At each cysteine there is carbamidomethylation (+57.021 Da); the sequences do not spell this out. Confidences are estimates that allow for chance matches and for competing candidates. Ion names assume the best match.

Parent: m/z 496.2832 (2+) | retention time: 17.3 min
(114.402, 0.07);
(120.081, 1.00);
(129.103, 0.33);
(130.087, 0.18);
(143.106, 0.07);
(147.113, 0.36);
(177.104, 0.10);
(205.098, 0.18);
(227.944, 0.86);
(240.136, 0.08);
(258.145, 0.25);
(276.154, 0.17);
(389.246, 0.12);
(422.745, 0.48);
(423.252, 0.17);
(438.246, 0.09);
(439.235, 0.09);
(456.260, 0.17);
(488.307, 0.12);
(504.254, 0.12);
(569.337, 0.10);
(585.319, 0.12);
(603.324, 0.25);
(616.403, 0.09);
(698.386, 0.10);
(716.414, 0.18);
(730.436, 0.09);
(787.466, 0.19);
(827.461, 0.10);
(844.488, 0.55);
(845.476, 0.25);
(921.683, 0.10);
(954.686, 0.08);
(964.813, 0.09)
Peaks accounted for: 120.08 = imm. F | 129.10 = y1-H2O | 130.09 = y1-NH3 | 147.11 = y1 | 177.10 = a2 | 205.10 = b2 | 258.15 = y2-H2O | 276.15 = y2 | 389.25 = y3 | 422.75 = y8²⁺ | 488.31 = y4 | 504.25 = b5 | 585.32 = b6-H2O | 603.32 = b6 | 616.40 = y5 | 698.39 = b7-H2O | 716.41 = b7 | 730.44 = y6 | 787.47 = y7 | 827.46 = y8-NH3 | 844.49 = y8
Best candidate: FGGNKVIEK, 0.99
PTMs: none
Precursor error: +2.0 ppm
Precursor neutral mass: 990.552 Da
Order taken from the database: none

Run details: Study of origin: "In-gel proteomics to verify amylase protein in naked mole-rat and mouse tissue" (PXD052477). Organisms in this study: Mus musculus and Heterocephalus glaber. Cleaved with trypsin. Instrument used: Orbitrap Exploris 480. Fragmentation used: HCD.